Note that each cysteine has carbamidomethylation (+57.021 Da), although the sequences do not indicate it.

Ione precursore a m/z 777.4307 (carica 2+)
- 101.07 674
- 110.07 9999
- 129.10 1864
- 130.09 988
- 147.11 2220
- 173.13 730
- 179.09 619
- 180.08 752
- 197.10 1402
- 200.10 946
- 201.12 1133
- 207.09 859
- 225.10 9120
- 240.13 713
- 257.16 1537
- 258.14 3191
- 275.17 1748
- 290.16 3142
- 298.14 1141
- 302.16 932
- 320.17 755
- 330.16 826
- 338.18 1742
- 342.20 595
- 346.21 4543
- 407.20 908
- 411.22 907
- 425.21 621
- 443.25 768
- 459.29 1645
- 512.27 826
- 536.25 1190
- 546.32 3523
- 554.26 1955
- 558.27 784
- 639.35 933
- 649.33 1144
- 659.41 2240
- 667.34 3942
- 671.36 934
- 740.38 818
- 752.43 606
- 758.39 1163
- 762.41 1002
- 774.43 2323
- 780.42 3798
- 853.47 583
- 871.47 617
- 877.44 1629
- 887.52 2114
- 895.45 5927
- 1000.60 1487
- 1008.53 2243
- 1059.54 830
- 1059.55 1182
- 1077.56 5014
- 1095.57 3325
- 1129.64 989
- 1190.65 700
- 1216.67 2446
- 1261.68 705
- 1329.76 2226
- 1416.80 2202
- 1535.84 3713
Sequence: HSLSELIDISIAQK
Conf.: almost certain
Theoretical neutral mass: 1552.8461 Da; Precursor error: +0.5 ppm; Intensity explained: 84%; Backbone bonds with an ion: 13 of 13; Neutral mass: 1552.847 Da
Peak annotations: 101.07 = imm(Q); 110.07 = imm(H); 129.10 = y1-H2O; 130.09 = y1-NH3; 147.11 = y1; 173.13 = int. SL-CO; 197.10 = a2; 200.10 = int. AQ; 201.12 = int. SL; 207.09 = b2-H2O; 225.10 = b2; 257.16 = y2-H2O; 258.14 = y2-NH3; 275.17 = y2; 320.17 = b3-H2O; 330.16 = int. LSE; 338.18 = b3; 342.20 = int. LID; 346.21 = y3; 407.20 = b4-H2O; 425.21 = b4; 443.25 = int. LSEL; 459.29 = y4; 536.25 = b5-H2O; 546.32 = y5; 554.26 = b5; 639.35 = a6; 649.33 = b6-H2O; 659.41 = y6; 667.34 = b6; 752.43 = a7; 762.41 = b7-H2O; 774.43 = y7; 780.42 = b7; 877.44 = b8-H2O; 887.52 = y8; 895.45 = b8; 1000.60 = y9; 1008.53 = b9; 1077.56 = b10-H2O; 1095.57 = b10; 1129.64 = y10; 1190.65 = b11-H2O; 1216.67 = y11; 1261.68 = b12-H2O; 1329.76 = y12; 1416.80 = y13

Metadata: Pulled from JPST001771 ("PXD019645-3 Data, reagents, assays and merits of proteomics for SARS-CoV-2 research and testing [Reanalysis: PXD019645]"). Conditions of this sample: material: cells. The peptides come from proteins digested with trypsin. Measurements were performed with Orbitrap Fusion Lumos as the instrument.